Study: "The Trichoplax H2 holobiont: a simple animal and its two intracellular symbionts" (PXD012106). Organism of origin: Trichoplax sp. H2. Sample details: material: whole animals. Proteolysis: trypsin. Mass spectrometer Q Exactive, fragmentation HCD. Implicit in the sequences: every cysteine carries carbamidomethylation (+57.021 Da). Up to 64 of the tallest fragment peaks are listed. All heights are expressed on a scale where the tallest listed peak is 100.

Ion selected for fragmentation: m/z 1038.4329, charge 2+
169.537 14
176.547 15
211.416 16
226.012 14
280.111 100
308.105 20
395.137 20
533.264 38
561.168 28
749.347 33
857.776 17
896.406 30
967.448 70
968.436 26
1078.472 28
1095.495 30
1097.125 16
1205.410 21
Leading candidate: CFSNDEDIQAFTDGNNTK
How sure: good, 90%
Mass error: -1.2 ppm
Cleavages seen: 7 of 17
Stretches of unproven order: C1-F2, N4-I8, T12-D13, G14-K18
Fragment annotation: 533.264 (y5), 749.347 (y7 +TD), 896.406 (y8 +F), 967.448 (y9 +A), 1095.495 (y10 +Q), 308.105 (b2 +CF), 395.137 (b3 +S), 1078.472 (y10-NH3), 280.111 (a2)